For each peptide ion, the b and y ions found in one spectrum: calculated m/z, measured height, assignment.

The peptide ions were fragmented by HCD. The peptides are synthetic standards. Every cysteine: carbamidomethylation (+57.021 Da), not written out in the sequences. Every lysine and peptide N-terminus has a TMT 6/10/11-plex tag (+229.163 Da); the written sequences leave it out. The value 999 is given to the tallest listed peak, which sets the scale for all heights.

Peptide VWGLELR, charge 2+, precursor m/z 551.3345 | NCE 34
175.119 509 y1
288.203 999 y2
329.239 400 b1
417.246 20 y3
515.318 120 b2
530.330 30 y4
572.339 360 b3
587.351 130 y5
685.423 410 b4
773.430 440 y6
814.466 879 b5
927.550 140 b6

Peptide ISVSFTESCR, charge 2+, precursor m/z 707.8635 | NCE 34
175.119 360 y1
343.254 539 b1
422.182 330 y3
430.286 270 b2
529.355 190 b3
551.224 30 y4
616.387 300 b4
652.272 60 y5
763.455 250 b5
799.340 110 y6
864.503 260 b6
886.372 300 y7
985.441 210 y8
993.545 340 b7
1072.473 999 y9
1080.578 160 b8

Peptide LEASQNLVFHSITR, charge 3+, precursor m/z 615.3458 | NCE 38
175.119 210 y1
276.167 50 y2
307.174 290 y5++
343.254 90 b1
380.709 130 y6++
389.251 80 y3
430.243 30 y7++
472.297 280 b2
476.283 500 y4
486.785 20 y8++
543.334 509 b3
543.806 10 y9++
613.342 589 y5
630.366 400 b4
728.393 10 b11++
758.425 509 b5
760.410 999 y6
859.478 529 y7
872.468 829 b6
972.562 90 y8
985.552 200 b7
1084.620 70 b8
1086.605 70 y9
1231.688 20 b9

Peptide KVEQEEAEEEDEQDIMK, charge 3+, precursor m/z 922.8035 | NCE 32
294.218 50 b1++
343.752 60 b2++
376.276 929 y1
408.273 250 b3++
472.302 200 b4++
507.316 909 y2
536.824 420 b5++
587.428 90 b1
601.345 949 b6++
620.400 669 y3
636.864 769 b7++
701.385 999 b8++
735.427 549 y4
765.906 639 b9++
815.539 120 b3
830.428 460 b10++
863.486 410 y5
887.941 909 b11++
952.462 310 b12++
992.528 280 y6
1016.492 200 b13++
1072.640 80 b5
1074.005 599 b14++
1107.555 280 y7
1130.547 120 b15++
1196.067 60 b16++
1201.683 160 b6
1236.598 160 y8
1272.720 100 b7
1365.641 110 y9
1401.763 90 b8
1494.683 60 y10
1530.805 60 b9
1565.720 50 y11

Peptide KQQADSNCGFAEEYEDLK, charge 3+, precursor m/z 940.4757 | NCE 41
294.218 50 b1++
358.247 90 b2++
376.276 649 y1
422.276 240 b3++
457.795 130 b4++
489.360 919 y2
515.308 999 b5++
558.824 170 b6++
587.428 190 b1
604.387 310 y3
615.846 330 b7++
695.861 190 b8++
715.356 30 y10++
715.487 70 b2
724.372 460 b9++
733.429 220 y4
797.906 110 b10++
833.425 50 b11++
843.545 100 b3
896.493 180 y5
897.946 50 b12++
914.582 50 b4
1025.535 70 y6
1029.609 160 b5
1116.641 30 b6
1154.578 70 y7
1225.615 50 y8
1230.684 50 b7

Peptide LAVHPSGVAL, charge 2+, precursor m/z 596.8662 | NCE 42
132.102 30 y1
203.139 50 y2
343.254 140 b1
374.239 20 b5++
414.291 529 b2
417.755 110 b6++
446.261 220 y5
495.800 40 b8++
513.360 999 b3
531.319 10 b9++
543.314 20 y6
650.419 509 b4